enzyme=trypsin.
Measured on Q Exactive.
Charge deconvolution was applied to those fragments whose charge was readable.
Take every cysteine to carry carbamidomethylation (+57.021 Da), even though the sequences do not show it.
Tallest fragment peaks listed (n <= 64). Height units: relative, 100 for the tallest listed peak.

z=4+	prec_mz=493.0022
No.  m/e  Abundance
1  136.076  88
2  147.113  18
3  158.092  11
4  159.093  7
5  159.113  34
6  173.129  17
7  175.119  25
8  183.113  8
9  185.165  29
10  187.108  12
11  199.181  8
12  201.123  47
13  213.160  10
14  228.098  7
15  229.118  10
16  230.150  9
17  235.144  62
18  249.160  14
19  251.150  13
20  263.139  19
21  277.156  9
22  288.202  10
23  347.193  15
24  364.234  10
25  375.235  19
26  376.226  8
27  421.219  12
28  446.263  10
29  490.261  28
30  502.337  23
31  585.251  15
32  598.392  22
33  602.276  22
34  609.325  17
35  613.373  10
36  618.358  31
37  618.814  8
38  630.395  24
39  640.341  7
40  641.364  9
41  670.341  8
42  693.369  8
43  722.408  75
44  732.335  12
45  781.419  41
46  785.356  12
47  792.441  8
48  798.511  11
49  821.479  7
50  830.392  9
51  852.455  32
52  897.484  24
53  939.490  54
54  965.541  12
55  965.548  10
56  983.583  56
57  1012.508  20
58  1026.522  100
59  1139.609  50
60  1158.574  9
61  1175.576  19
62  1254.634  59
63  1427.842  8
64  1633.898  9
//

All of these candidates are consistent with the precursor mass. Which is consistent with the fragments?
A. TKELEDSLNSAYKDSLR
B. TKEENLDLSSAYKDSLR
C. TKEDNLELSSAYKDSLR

(B)
Matched fragment ions of the b and y series: 9 for A, 14 for B and 12 for C.

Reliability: confident, 99%
Assigned peaks: y1 = 175.12 | y2 = 288.20 | y3 = 375.24 | y4 = 490.26 | y5 = 618.36 | y6 = 781.42 | y7 = 852.46 | y8 = 939.49 | y9 = 1026.52 | y10 = 1139.61 | y11 = 1254.63 | b2 = 230.15 | b5 = 602.28 | b7 = 830.39 | y1-17 = 158.09 | y11-18(2+) = 618.81 | b5-17 = 585.25 | int(LS-28) = 173.13 | int(LS-18) = 183.11 | int(LS) = 201.12 | int(LD) = 229.12 | imm. Y = 136.08